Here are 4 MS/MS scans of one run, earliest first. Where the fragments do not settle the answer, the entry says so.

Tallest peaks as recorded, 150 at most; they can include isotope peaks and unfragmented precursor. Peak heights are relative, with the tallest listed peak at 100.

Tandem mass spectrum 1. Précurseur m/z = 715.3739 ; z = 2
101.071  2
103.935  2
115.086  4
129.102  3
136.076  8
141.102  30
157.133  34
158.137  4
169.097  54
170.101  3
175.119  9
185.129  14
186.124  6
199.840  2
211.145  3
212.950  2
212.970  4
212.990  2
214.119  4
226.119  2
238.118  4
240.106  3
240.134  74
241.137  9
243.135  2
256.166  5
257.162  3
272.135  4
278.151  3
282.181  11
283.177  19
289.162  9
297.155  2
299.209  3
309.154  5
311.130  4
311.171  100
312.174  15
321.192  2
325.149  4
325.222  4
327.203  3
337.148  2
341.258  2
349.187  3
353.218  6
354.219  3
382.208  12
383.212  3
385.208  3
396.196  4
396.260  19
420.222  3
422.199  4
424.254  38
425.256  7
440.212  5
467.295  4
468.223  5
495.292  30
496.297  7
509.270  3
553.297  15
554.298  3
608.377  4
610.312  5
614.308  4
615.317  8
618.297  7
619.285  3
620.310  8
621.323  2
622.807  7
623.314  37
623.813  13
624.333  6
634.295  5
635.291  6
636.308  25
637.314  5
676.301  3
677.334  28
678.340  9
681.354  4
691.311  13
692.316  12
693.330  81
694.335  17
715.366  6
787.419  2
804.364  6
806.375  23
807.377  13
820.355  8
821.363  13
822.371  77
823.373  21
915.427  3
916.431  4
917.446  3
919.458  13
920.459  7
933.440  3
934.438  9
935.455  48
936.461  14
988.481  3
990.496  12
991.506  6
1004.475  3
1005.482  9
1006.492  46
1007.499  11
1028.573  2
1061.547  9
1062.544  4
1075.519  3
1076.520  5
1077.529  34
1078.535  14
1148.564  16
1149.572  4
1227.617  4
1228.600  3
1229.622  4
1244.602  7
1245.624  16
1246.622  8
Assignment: ALPAAAIEGP(ox)AYNR, 0.60 or anything else, 0.40
Fragment annotation:
311.171 internal PAAA
693.330 y6
822.371 y7
240.134 internal PAA
169.097 internal PA
935.455 y8
1006.492 y9
424.254 b5
623.314 y12²⁺
157.133 a2
1077.529 y10
495.292 b6
141.102 internal PA-CO
636.308 y5
823.373 y7 isotope
396.260 a5
694.335 y6 isotope
1245.624 y12
1148.564 y11
553.297 internal PAAAIE
312.174 internal PAAA isotope
185.129 b2
936.461 y8 isotope
1078.535 y10 isotope
623.813 y12²⁺ isotope
1007.499 y9 isotope
282.181 b3
289.162 y2
241.137 internal PAA isotope
175.119 y1
1246.622 y12 isotope
136.076 imm(Y)
425.256 b5 isotope
496.297 b6 isotope
804.364 y7-H2O
353.218 b4
637.314 y5 isotope
256.166 internal AAI
158.137 a2 isotope
614.308 y12-H2O²⁺
1227.617 y12-H2O
467.295 a6
1149.572 y11 isotope
608.377 b7
325.222 a4
272.135 y2-NH3
214.119 internal AAA
554.298 internal PAAAIE isotope
917.446 y8-H2O
327.203 internal AAAI
170.101 internal PA isotope
619.285 y5-NH3
1228.600 y12-NH3
676.301 y6-NH3
211.145 internal LP
988.481 y9-H2O
385.208 internal AAIE
243.135 internal IE

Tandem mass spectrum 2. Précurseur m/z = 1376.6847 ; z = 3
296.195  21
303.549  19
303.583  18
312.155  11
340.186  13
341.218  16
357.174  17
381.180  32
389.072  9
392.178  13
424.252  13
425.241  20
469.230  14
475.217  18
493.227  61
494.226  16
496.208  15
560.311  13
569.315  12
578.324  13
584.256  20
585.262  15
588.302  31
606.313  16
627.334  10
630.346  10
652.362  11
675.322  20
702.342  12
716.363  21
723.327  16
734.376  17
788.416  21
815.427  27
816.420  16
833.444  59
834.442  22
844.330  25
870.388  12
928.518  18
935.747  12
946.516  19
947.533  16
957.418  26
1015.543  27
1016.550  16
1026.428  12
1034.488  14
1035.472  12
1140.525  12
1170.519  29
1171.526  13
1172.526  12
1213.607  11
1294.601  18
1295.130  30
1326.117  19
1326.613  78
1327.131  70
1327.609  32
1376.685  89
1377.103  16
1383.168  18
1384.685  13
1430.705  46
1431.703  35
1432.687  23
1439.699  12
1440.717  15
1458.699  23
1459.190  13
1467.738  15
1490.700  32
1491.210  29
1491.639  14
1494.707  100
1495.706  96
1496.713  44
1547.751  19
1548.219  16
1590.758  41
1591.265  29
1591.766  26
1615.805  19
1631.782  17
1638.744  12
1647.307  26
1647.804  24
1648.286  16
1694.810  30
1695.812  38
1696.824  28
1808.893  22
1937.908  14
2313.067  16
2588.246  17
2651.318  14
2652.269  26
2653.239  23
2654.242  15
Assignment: TLYDIQVLSLSQ(deam)LPEIEDMEISLPNIHYFNIDM(ox)SK isolated at M+2, 0.55 or TLYDIQVLSLSQLPEIEDMEISLPN(deam)IHYFNIDM(ox)SK isolated at M+2, 0.30
Fragment annotation for the leading candidate:
1494.707 y12
1495.706 y12 isotope
1326.613 y22²⁺ isotope
493.227 b4
833.444 b7
1430.705 y12-CH4SO
1496.713 y12 2nd isotope
1590.758 y27²⁺
1695.812 y14 isotope
1431.703 y12-CH4SO isotope
1490.700 y25²⁺
381.180 y3
588.302 b5-H2O
1694.810 y14
1591.265 y27²⁺ isotope
1170.519 y9
1491.210 y25²⁺ isotope
1696.824 y14 2nd isotope
815.427 b7-H2O
1015.543 b9-H2O
1647.307 y28²⁺
1591.766 y27²⁺ 2nd isotope
1647.804 y28²⁺ isotope
1458.699 y25-CH4SO²⁺
1808.893 y31-NH3²⁺
834.442 b7 isotope
716.363 b6-H2O
584.256 internal PEIED
1326.117 y22²⁺
946.516 b8
928.518 b8-H2O
475.217 b4-H2O
734.376 b6
357.174 internal DIQ
494.226 b4 isotope
606.313 b5
341.218 internal IQV
723.327 y6
1016.550 b9-H2O isotope
585.262 internal PEIED isotope
496.208 y4
1937.908 b33-H2O²⁺
1034.488 y17²⁺
469.230 internal Q(deam)LPE
1171.526 y9 isotope
1459.190 y25-CH4SO²⁺ isotope
340.186 internal Q(deam)LP
392.178 internal LYD
1172.526 y9 2nd isotope
870.388 y7

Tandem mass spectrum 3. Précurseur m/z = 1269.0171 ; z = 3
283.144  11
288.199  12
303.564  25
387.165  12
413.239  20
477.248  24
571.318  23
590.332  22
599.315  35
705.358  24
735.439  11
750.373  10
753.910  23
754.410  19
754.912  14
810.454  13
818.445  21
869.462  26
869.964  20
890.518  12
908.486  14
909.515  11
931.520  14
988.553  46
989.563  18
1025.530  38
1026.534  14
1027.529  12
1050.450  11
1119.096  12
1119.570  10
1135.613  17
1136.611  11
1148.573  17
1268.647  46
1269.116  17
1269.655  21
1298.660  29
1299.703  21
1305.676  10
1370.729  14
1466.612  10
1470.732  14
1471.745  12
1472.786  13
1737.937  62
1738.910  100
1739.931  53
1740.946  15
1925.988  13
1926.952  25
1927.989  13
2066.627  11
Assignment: VLAEWPDTLPLSLALGTVGMPGLTAYFGLLDIC(pam)GVK isolated at M+3, 0.90
Fragment annotation:
1737.937 y16
988.553 y9
1025.530 b9
599.315 b5
1298.660 y11
869.462 y16²⁺
705.358 y6
477.248 y4
590.332 y5
818.445 y7
869.964 y16²⁺ isotope
413.239 b4
989.563 y9 isotope
1135.613 y10
931.520 y8
1026.534 b9 isotope
1925.988 y18
1027.529 b9 2nd isotope
387.165 internal AEW
1136.611 y10 isotope

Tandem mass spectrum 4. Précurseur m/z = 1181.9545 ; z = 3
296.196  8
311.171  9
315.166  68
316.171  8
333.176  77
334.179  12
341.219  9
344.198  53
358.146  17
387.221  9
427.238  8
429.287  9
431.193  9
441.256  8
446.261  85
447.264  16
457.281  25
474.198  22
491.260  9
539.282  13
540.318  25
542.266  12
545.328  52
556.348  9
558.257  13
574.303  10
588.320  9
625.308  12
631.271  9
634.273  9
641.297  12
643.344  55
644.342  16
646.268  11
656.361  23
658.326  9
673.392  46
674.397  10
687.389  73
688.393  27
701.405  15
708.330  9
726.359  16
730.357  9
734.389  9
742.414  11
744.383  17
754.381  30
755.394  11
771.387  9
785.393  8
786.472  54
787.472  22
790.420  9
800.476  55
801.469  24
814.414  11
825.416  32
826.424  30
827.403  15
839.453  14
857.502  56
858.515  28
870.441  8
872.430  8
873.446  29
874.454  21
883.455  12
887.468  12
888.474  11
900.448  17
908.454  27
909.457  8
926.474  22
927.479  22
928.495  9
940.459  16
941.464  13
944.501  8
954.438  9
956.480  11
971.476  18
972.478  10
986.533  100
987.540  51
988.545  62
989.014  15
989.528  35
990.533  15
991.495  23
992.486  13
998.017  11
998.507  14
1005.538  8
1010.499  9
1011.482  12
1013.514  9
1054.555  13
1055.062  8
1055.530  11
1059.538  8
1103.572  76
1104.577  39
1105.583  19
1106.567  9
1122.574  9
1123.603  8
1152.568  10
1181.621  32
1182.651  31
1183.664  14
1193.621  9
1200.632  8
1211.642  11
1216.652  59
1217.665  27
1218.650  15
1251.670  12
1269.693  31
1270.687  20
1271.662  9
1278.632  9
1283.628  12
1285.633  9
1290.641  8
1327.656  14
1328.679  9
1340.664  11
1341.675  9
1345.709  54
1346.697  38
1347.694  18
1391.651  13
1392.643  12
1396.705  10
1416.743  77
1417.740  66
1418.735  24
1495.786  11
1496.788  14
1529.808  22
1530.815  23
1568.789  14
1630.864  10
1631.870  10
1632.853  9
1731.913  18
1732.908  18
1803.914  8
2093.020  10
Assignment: VMLPVFLGEPVSPEMLATTLAELDMALQVLEGK isolated at M+2, 0.99
Fragment annotation:
986.533 b9
446.261 y4
333.176 y3
1416.743 y13
1103.572 y10
687.389 b6
315.166 y3-H2O
1417.740 y13 isotope
988.545 y9
1216.652 y11
857.502 b8
643.344 internal PVFLGE
800.476 b7
786.472 y7
1345.709 y12
344.198 b3
545.328 y5
987.540 b9 isotope
673.392 y6
1104.577 y10 isotope
1269.693 b12
1217.665 y11 isotope
688.393 b6 isotope
540.318 b5
457.281 internal LPVF
1418.735 y13 2nd isotope
1530.815 y14 isotope
656.361 y6-NH3
787.472 y7 isotope
1529.808 y14
1270.687 b12 isotope
1105.583 y10 2nd isotope
1731.913 y16
1732.908 y16 isotope
644.342 internal PVFLGE isotope
447.264 y4 isotope
1496.788 b14 isotope
641.297 internal PVSPEM
1251.670 b12-H2O
542.266 internal PEMLA
334.179 y3 isotope
1495.786 b14
1631.870 y15 isotope
674.397 y6 isotope
1630.864 y15
431.193 internal LDMA
341.219 internal LQV
1328.679 y12-NH3
387.221 internal LATT
441.256 b4
316.171 internal MLA

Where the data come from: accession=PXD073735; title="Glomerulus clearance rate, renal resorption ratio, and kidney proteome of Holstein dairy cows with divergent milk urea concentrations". Material from Bos taurus was analysed. The sample: strain: German Holstein; material: kidney cortex and medulla; medium: total mixed ration, 15% crude protein. Proteolysis was carried out with trypsin. Spectrometer: Q Exactive HF.